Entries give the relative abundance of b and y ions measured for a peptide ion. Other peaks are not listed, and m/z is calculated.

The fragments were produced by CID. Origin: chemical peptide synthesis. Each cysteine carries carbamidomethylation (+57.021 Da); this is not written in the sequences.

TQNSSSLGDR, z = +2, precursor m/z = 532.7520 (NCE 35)
- MZ 175.119 INT 4.0 <y1>
- MZ 230.114 INT 35.0 <b2>
- MZ 290.146 INT 2.0 <y2>
- MZ 344.156 INT 4.0 <b3>
- MZ 347.167 INT 14.0 <y3>
- MZ 418.199 INT 5.0 <y8²⁺>
- MZ 431.188 INT 8.0 <b4>
- MZ 460.251 INT 9.0 <y4>
- MZ 482.228 INT 8.0 <y9²⁺>
- MZ 518.221 INT 11.0 <b5>
- MZ 547.283 INT 14.0 <y5>
- MZ 605.253 INT 3.0 <b6>
- MZ 634.315 INT 19.0 <y6>
- MZ 718.337 INT 3.0 <b7>
- MZ 721.348 INT 23.0 <y7>
- MZ 775.358 INT 1.0 <b8>
- MZ 835.390 INT 100.0 <y8>
- MZ 890.385 INT 5.0 <b9>

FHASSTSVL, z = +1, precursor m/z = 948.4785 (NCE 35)
- MZ 285.135 INT 3.0 <b2>
- MZ 356.172 INT 5.0 <b3>
- MZ 443.204 INT 6.0 <b4>
- MZ 530.236 INT 2.0 <b5>
- MZ 631.283 INT 9.0 <b6>
- MZ 664.351 INT 5.0 <y7>
- MZ 718.315 INT 18.0 <b7>
- MZ 801.410 INT 1.0 <y8>
- MZ 817.384 INT 100.0 <b8>

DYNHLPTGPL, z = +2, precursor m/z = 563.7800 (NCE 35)
- MZ 229.155 INT 51.0 <y2>
- MZ 279.098 INT 6.0 <b2>
- MZ 286.176 INT 35.0 <y3>
- MZ 367.713 INT 2.0 <y7²⁺>
- MZ 370.672 INT 1.0 <b6²⁺>
- MZ 387.224 INT 10.0 <y4>
- MZ 393.140 INT 6.0 <b3>
- MZ 449.706 INT 5.0 <b8²⁺>
- MZ 484.277 INT 97.0 <y5>
- MZ 498.233 INT 76.0 <b9²⁺>
- MZ 506.267 INT 6.0 <y9²⁺>
- MZ 530.199 INT 13.0 <b4>
- MZ 597.361 INT 11.0 <y6>
- MZ 643.283 INT 100.0 <b5>
- MZ 734.420 INT 5.0 <y7>
- MZ 740.336 INT 13.0 <b6>
- MZ 841.384 INT 65.0 <b7>
- MZ 848.462 INT 18.0 <y8>
- MZ 898.405 INT 78.0 <b8>
- MZ 995.458 INT 2.0 <b9>

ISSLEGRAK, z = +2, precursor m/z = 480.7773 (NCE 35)
- MZ 147.113 INT 5.2 <y1>
- MZ 201.123 INT 20.7 <b2>
- MZ 216.140 INT 1.7 <y4²⁺>
- MZ 218.150 INT 3.4 <y2>
- MZ 280.661 INT 5.2 <y5²⁺>
- MZ 288.155 INT 12.1 <b3>
- MZ 337.203 INT 12.1 <y6²⁺>
- MZ 372.206 INT 46.6 <b7²⁺>
- MZ 374.251 INT 17.2 <y3>
- MZ 380.719 INT 100.0 <y7²⁺>
- MZ 401.239 INT 6.9 <b4>
- MZ 407.725 INT 5.2 <b8²⁺>
- MZ 424.235 INT 87.9 <y8²⁺>
- MZ 431.272 INT 65.5 <y4>
- MZ 530.282 INT 6.9 <b5>
- MZ 560.315 INT 70.7 <y5>
- MZ 587.304 INT 3.4 <b6>
- MZ 673.399 INT 36.2 <y6>
- MZ 743.405 INT 10.3 <b7>
- MZ 760.431 INT 70.7 <y7>
- MZ 814.442 INT 32.8 <b8>
- MZ 847.463 INT 25.9 <y8>

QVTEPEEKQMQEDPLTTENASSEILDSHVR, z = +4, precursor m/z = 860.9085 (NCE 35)
- MZ 411.246 INT 2.0 <y3>
- MZ 458.225 INT 2.0 <b4>
- MZ 498.278 INT 3.0 <y4>
- MZ 528.278 INT 1.0 <y9²⁺>
- MZ 571.794 INT 1.0 <y10²⁺>
- MZ 591.299 INT 1.0 <y16³⁺>
- MZ 600.782 INT 1.0 <b10²⁺>
- MZ 607.312 INT 2.0 <y11²⁺>
- MZ 613.305 INT 8.0 <y5>
- MZ 623.650 INT 10.0 <y17³⁺>
- MZ 664.334 INT 1.0 <y12²⁺>
- MZ 684.320 INT 2.0 <b6>
- MZ 705.006 INT 2.0 <y19³⁺>
- MZ 726.389 INT 9.0 <y6>
- MZ 728.855 INT 5.0 <y13²⁺>
- MZ 729.332 INT 4.0 <b12²⁺>
- MZ 779.379 INT 12.0 <y14²⁺>
- MZ 786.846 INT 10.0 <b13²⁺>
- MZ 791.373 INT 4.0 <y21³⁺>
- MZ 813.362 INT 4.0 <b7>
- MZ 829.903 INT 19.0 <y15²⁺>
- MZ 834.059 INT 5.0 <y22³⁺>
- MZ 835.372 INT 2.0 <b14²⁺>
- MZ 839.473 INT 12.0 <y7>
- MZ 876.757 INT 5.0 <y23³⁺>
- MZ 886.445 INT 4.0 <y16²⁺>
- MZ 891.914 INT 1.0 <b15²⁺>
- MZ 919.771 INT 8.0 <y24³⁺>
- MZ 934.971 INT 58.0 <y17²⁺>
- MZ 941.457 INT 2.0 <b8>
- MZ 942.438 INT 3.0 <b16²⁺>
- MZ 962.786 INT 2.0 <y25³⁺>
- MZ 968.516 INT 3.0 <y8>
- MZ 992.962 INT 20.0 <b17²⁺>
- MZ 995.136 INT 100.0 <y26³⁺>
- MZ 1038.151 INT 9.0 <y27³⁺>
- MZ 1055.548 INT 4.0 <y9>
- MZ 1057.006 INT 8.0 <y19²⁺>
- MZ 1057.483 INT 13.0 <b18²⁺>
- MZ 1069.516 INT 2.0 <b9>
- MZ 1071.833 INT 67.0 <y28³⁺>
- MZ 1089.505 INT 1.0 <b29³⁺>
- MZ 1104.856 INT 2.0 <y29³⁺>
- MZ 1121.035 INT 9.0 <y20²⁺>
- MZ 1142.580 INT 6.0 <y10>
- MZ 1150.023 INT 1.0 <b20²⁺>
- MZ 1186.555 INT 6.0 <y21²⁺>
- MZ 1200.557 INT 1.0 <b10>
- MZ 1213.617 INT 1.0 <y11>
- MZ 1556.722 INT 2.0 <y27²⁺>